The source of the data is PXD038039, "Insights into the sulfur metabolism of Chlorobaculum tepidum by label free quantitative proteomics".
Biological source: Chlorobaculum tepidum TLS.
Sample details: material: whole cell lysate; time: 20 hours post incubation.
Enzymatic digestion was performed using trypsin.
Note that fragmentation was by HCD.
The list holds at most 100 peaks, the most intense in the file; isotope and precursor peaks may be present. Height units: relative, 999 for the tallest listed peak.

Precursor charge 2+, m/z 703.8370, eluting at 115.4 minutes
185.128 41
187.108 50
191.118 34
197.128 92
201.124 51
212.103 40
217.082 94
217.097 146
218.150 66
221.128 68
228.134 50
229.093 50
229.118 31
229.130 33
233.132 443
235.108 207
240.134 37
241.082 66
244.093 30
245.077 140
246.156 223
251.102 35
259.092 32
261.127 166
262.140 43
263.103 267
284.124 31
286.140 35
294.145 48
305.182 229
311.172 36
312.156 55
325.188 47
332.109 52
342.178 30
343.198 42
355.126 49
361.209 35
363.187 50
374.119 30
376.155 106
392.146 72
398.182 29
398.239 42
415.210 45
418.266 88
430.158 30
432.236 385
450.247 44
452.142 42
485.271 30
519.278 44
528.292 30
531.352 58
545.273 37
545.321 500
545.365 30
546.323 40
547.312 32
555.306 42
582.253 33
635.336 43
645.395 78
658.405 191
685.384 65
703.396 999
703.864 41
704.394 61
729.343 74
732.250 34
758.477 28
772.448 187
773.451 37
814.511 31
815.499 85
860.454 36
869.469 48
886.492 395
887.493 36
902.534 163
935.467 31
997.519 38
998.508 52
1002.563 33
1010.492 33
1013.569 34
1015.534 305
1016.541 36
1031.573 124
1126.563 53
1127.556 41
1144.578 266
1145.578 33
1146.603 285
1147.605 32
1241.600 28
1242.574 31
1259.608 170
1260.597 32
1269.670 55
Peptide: FDEENNILWAR
How sure: very high
PTMs: none; Calculated mass: 1405.6626 Da; Backbone bonds with an ion: 9 of 10; Source protein: Polyphosphate kinase 2 (ppk2, O68984)
Labelled peaks:
ion	m/z
y4	545.321
y7	886.492
y3	432.236
y8	1015.534
b2	263.103
y9	1144.578
y2	246.156
a2	235.108
y5	658.405
y6	772.448
y10	1259.608
DE internal	245.077
DE-28 internal	217.082
b3	392.146
EE-18 internal	241.082
y9-18	1126.563
y8-17	998.508
NN internal	229.093
NI internal	228.134
y7-17	869.469
y3-17	415.210
y4+i	546.323
y8-18	997.519
y6+i	773.451
y7+i	887.493
y8+i	1016.541
b6-17	732.250
y9+i	1145.578
y2-17	229.130
EE internal	259.092
y10-17	1242.574
y4-17	528.292
DEE internal	374.119
EN internal	244.093
NNI internal	342.178
y10-18	1241.600
Likely co-fragmented peptide: M[Oxidation]LDESGLNLISAK [z=2] - y2 218.150, b2 261.127, y3 305.182, b3 376.155, y4 418.266, y5 531.352, y6 645.395, y7 758.477, y8 815.499, y9 902.534, y10 1031.573, y11 1146.603